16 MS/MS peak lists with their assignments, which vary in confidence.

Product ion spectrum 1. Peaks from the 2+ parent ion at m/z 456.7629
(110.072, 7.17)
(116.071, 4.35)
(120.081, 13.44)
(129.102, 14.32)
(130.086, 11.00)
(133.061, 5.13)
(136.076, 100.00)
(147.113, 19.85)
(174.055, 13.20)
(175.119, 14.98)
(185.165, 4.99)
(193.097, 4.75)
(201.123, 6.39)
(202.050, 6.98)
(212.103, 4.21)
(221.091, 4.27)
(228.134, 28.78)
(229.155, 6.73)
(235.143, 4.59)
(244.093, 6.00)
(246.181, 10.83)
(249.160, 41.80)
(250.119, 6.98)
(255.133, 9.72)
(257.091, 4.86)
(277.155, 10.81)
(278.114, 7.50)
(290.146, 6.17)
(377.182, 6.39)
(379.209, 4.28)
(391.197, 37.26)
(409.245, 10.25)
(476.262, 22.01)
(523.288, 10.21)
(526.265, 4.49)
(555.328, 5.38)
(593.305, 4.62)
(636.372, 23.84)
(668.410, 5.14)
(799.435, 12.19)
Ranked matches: {"LYLNYVK": "98%"}
Assignments: 147.11 y1+ +K; 246.18 y2+ +V; 409.25 y3+ +Y; 523.29 y4+ +N; 636.37 y5+ +L; 799.44 y6+ +Y; 277.16 b2+ +LY; 129.10 y1-H2O+; 130.09 y1-NH3+; 229.16 y2-NH3+; 249.16 a2+; 228.13 int(LN); 250.12 int(NY-CO); 278.11 int(NY); 377.18 int(NYV); 391.20 int(YLN); 136.08 imm. Y

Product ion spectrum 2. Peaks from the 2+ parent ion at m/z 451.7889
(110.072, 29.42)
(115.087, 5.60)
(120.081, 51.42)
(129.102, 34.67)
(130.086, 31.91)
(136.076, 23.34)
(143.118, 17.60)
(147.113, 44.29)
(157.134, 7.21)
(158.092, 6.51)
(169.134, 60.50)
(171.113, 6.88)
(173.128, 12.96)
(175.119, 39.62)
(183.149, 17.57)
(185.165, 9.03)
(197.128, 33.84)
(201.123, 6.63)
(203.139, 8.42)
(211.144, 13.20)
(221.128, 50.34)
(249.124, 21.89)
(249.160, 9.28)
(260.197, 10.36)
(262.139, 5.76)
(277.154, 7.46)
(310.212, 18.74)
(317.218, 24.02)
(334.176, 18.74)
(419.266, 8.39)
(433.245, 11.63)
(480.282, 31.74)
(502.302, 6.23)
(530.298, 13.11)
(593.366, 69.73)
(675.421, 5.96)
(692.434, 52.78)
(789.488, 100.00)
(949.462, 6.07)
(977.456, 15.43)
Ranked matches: {"LPVLYGIK": "90%", "LPVIYGIK": "10%"}
Leucine and isoleucine cannot be told apart here.
Assignments, taking the likeliest candidate: 147.11 y1+ +K; 260.20 y2+ +I; 317.22 y3+ +G; 480.28 y4+ +Y; 593.37 y5+ +L; 692.43 y6+ +V; 789.49 y7+ +P; 211.14 b2+ +LP; 310.21 b3+ +V; 129.10 y1-H2O+; 130.09 y1-NH3+; 183.15 a2+; 143.12 int(GI-CO); 169.13 int(PV-CO); 171.11 int(GI); 197.13 int(PV); 249.16 int(LY-CO); 277.15 int(LY); 334.18 int(LYG); 433.25 int(VLYG); 530.30 int(PVLYG); 136.08 imm. Y

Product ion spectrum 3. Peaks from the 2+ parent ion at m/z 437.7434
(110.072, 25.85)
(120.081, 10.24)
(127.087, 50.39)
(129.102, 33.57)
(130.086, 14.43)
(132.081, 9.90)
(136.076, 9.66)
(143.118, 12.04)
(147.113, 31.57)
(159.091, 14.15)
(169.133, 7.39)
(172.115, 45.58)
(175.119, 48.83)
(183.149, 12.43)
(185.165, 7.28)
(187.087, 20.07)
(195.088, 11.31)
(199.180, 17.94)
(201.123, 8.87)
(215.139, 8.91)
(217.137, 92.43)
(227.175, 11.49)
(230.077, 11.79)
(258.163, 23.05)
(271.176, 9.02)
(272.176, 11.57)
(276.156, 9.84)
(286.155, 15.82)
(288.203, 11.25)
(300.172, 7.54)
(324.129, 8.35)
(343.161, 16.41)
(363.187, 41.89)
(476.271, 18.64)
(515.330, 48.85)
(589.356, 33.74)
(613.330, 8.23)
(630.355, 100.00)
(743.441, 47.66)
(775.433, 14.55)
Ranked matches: {"MLDNLIR": "95%"}
Assignments: 175.12 y1+ +R; 288.20 y2+ +I; 515.33 y4+ +NL; 630.36 y5+ +D; 743.44 y6+ +L; 271.18 y2-NH3+; 613.33 y5-NH3+; 217.14 a2+; 343.16 int(LDN)

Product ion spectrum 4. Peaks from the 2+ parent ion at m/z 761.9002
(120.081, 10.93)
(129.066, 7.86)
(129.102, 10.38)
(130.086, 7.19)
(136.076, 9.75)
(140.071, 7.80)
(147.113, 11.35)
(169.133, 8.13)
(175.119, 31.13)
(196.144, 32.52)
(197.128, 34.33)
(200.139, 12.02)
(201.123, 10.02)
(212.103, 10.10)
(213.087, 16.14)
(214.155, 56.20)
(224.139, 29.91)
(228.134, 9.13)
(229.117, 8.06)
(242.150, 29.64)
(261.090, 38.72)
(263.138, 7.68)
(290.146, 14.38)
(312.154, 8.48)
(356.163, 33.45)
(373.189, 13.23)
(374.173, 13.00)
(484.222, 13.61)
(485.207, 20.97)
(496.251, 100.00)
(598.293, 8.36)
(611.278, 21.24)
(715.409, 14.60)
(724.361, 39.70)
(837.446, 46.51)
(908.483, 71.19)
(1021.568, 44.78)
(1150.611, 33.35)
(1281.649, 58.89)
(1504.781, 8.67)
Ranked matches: {"RTDELLYQM[Oxidation]IPK": "40%"}
Assignments: 147.11 y1+ +K; 908.48 y7+; 1021.57 y8+ +L; 1150.61 y9+ +E; 129.10 y1-H2O+; 130.09 y1-NH3+; 136.08 imm. Y

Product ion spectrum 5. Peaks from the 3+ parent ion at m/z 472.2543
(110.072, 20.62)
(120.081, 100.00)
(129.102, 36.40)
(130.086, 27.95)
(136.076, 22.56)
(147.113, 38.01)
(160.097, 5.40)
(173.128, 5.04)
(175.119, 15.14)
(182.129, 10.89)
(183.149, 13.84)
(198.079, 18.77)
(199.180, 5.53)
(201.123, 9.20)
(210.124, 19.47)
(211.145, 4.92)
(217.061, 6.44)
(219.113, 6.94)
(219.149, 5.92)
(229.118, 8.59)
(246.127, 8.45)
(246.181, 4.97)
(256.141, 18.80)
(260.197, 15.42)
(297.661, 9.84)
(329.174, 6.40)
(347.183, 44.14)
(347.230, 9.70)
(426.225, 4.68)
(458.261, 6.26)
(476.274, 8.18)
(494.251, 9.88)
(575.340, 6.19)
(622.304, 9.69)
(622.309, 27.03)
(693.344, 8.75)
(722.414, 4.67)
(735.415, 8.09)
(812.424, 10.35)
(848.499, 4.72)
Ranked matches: {"QAAGISRGAMEPVK": "60%"}
Assignments: 147.11 y1+ +K; 246.18 y2+ +V; 812.42 b9+; 129.10 y1-H2O+; 130.09 y1-NH3+

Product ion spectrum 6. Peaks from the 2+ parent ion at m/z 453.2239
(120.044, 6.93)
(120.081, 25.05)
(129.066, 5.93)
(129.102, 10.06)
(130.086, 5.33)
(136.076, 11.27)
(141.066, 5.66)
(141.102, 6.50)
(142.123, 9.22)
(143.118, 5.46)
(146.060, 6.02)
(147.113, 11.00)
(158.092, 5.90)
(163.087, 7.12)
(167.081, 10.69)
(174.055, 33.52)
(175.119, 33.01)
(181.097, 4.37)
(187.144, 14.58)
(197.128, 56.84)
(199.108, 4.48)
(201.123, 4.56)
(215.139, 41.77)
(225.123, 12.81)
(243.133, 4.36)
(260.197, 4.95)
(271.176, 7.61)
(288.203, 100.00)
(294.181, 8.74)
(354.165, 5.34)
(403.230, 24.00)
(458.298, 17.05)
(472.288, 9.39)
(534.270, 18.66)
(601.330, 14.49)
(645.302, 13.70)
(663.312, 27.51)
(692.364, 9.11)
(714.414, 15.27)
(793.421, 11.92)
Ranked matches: {"ELEMDLR": "95%"}
Assignments: 175.12 y1+ +R; 288.20 y2+ +L; 403.23 y3+ +D; 534.27 y4+ +M; 663.31 y5+ +E; 243.13 b2+ +EL; 158.09 y1-NH3+; 271.18 y2-NH3+; 645.30 y5-H2O+; 225.12 b2-H2O+; 354.17 b3-H2O+; 215.14 a2+

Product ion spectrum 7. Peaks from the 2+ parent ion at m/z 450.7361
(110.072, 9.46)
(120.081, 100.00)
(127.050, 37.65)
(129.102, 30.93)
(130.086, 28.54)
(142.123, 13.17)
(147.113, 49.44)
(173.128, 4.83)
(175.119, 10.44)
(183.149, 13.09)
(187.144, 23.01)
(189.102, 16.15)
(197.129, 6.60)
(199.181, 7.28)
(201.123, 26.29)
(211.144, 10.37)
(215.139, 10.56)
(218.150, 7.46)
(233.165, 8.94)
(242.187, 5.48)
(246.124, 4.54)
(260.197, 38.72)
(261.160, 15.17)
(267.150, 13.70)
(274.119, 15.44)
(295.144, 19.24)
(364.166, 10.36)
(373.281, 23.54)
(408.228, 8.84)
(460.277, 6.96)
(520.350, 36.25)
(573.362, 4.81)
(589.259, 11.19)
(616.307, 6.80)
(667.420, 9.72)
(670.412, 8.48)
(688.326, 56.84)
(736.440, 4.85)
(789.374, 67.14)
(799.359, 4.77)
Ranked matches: no peptide assigned

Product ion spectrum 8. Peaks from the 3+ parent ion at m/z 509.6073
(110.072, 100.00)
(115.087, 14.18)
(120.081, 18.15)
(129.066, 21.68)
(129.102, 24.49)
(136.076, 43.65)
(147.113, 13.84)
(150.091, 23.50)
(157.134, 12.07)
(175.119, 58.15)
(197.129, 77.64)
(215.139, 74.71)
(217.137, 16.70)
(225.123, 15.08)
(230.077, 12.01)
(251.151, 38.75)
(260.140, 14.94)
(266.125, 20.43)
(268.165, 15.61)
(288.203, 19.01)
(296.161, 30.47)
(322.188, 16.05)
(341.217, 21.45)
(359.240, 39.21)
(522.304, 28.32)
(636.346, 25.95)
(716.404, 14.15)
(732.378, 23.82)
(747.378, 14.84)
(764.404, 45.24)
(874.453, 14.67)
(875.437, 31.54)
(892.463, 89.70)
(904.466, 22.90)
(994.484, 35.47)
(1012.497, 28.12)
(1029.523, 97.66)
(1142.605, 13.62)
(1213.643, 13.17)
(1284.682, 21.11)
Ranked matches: {"ELAALHQQNYALR": "99%"}
Assignments: 175.12 y1+ +R; 288.20 y2+ +L; 359.24 y3+ +A; 522.30 y4+ +Y; 636.35 y5+ +N; 764.40 y6+ +Q; 892.46 y7+ +Q; 1029.52 y8+ +H; 1142.61 y9+ +L; 1213.64 y10+ +A; 1284.68 y11+ +A; 747.38 y6-NH3+; 875.44 y7-NH3+; 1012.50 y8-NH3+; 225.12 b2-H2O+; 296.16 b3-H2O+; 215.14 a2+; 251.15 int(LH); 266.13 int(HQ); 322.19 int(ALH); 110.07 imm. H; 136.08 imm. Y

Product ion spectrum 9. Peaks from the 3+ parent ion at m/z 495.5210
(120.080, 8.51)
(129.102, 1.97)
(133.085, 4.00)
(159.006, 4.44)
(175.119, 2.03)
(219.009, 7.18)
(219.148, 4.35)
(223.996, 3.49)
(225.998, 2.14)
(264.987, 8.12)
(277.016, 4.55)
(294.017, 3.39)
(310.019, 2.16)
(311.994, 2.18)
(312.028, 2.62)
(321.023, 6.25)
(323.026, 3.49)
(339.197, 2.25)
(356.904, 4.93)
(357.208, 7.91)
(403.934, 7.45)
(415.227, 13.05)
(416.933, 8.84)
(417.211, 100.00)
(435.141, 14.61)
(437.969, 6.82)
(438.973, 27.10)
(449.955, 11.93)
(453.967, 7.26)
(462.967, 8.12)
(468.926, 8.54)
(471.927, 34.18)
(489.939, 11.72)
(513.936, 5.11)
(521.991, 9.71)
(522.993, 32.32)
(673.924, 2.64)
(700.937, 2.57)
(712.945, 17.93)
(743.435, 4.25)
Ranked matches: not identified

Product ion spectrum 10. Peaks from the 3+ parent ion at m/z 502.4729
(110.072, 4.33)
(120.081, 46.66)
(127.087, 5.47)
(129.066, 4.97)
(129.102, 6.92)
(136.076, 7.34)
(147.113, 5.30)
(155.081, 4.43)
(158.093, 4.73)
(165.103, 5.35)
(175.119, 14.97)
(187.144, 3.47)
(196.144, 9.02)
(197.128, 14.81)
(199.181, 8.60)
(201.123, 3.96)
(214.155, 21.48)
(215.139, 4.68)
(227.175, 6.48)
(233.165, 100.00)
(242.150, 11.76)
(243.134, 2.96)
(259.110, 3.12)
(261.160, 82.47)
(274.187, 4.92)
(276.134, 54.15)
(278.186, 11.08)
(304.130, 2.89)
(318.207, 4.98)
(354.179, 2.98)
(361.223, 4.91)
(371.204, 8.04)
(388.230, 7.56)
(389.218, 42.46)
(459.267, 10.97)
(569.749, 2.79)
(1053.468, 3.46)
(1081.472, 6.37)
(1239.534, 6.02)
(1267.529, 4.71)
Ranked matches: unassigned

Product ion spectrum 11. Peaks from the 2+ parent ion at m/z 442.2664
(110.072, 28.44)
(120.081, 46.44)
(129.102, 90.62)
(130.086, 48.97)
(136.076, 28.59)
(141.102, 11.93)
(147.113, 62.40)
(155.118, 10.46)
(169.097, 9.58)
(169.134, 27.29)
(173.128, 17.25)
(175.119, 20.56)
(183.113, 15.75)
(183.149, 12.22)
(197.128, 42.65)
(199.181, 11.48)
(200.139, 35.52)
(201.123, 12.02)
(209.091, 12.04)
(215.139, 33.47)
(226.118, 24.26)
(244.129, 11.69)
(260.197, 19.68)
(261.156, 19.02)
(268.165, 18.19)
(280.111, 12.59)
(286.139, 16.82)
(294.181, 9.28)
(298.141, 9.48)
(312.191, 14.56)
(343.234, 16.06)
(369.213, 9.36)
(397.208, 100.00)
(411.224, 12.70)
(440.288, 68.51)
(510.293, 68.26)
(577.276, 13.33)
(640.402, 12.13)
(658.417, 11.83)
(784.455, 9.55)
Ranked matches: no reliable match

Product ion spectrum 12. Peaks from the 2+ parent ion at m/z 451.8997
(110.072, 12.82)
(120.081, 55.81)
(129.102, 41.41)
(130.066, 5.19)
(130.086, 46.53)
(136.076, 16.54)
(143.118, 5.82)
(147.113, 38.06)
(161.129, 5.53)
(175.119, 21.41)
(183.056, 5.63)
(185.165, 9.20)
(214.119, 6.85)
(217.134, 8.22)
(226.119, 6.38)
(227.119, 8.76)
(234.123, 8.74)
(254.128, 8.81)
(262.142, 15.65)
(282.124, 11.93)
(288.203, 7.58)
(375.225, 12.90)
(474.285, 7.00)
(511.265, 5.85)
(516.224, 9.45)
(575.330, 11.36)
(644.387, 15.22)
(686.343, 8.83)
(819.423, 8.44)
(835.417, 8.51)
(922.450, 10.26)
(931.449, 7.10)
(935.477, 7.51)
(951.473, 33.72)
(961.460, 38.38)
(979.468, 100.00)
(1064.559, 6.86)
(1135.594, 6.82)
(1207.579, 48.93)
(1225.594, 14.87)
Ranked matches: none found

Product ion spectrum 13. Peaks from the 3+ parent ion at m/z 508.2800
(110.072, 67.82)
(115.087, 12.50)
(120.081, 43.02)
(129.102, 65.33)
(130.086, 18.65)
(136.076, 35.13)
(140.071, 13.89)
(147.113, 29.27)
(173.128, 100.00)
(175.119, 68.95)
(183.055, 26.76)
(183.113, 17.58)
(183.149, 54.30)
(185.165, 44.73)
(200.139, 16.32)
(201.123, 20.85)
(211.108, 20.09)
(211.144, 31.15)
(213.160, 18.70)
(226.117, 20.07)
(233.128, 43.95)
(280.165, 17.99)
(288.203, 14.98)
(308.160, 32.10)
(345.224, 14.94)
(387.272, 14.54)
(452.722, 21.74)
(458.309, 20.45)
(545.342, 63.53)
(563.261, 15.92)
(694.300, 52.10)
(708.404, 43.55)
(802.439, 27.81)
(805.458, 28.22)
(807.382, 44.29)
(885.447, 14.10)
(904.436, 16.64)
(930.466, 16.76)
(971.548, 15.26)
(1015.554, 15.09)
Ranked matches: no reliable match

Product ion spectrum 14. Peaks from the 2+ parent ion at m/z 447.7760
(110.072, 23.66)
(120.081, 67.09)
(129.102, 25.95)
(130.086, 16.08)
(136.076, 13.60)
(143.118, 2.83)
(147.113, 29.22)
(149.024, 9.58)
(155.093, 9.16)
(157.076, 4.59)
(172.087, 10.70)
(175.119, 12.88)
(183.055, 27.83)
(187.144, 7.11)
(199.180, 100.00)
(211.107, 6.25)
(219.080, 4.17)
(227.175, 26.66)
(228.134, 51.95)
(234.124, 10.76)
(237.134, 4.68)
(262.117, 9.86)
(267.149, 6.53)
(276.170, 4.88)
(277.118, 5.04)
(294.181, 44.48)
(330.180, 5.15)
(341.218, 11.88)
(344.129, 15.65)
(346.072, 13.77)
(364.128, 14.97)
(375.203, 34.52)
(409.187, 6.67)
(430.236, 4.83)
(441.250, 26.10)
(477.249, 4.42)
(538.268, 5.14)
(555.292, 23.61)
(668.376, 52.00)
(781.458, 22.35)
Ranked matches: {"LLLNFFK": "90%", "ILINFFK": "10%"}
Leucine and isoleucine cannot be told apart here.
Assignments, taking the likeliest candidate: 147.11 y1+ +K; 294.18 y2+ +F; 441.25 y3+ +F; 555.29 y4+ +N; 668.38 y5+ +L; 781.46 y6+ +L; 227.18 b2+ +LL; 129.10 y1-H2O+; 130.09 y1-NH3+; 276.17 y2-H2O+; 538.27 y4-NH3+; 199.18 a2+; 228.13 int(LN); 234.12 int(NF-CO); 262.12 int(NF); 341.22 int(LLN); 375.20 int(LNF); 409.19 int(NFF); 120.08 imm. F

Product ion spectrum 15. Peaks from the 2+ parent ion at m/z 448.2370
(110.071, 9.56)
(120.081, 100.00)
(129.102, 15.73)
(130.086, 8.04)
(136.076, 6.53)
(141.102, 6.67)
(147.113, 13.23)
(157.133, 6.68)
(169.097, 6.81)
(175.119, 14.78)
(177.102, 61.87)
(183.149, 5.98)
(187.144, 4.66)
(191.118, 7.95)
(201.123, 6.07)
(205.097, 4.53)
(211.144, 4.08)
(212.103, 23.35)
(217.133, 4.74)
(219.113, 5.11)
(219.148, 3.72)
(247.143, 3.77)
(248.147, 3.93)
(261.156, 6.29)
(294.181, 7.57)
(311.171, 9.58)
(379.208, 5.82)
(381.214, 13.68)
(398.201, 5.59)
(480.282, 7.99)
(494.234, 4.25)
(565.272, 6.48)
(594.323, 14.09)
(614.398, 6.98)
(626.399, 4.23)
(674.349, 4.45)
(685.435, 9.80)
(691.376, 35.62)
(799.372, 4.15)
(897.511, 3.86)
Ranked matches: {"GFPNVSFK": "98%"}
Assignments: 147.11 y1+ +K; 294.18 y2+ +F; 381.21 y3+ +S; 480.28 y4+ +V; 594.32 y5+ +N; 691.38 y6+ +P; 205.10 b2+ +GF; 129.10 y1-H2O+; 130.09 y1-NH3+; 674.35 y6-NH3+; 177.10 a2+; 212.10 int(PN); 311.17 int(PNV); 398.20 int(PNVS); 120.08 imm. F

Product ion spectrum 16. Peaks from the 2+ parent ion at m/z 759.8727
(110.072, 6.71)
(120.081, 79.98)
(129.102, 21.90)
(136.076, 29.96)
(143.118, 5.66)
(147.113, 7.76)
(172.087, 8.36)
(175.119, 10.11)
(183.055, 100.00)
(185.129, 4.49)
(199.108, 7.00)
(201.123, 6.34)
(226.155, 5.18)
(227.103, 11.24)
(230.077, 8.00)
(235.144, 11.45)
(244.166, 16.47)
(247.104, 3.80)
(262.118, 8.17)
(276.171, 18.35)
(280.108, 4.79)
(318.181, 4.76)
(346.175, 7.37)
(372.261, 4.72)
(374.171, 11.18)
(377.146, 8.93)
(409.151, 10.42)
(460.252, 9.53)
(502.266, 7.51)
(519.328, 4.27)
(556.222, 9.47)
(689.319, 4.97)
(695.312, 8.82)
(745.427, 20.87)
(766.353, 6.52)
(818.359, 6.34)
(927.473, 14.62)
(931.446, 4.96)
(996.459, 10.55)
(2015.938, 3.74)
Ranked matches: unassigned

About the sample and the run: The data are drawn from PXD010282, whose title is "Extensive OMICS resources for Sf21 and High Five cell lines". Organisms in this study: Spodoptera frugiperda and Trichoplusia ni. Cleavage enzyme: trypsin. Fragment peaks have been charge-reduced to 1+ wherever their charge could be determined.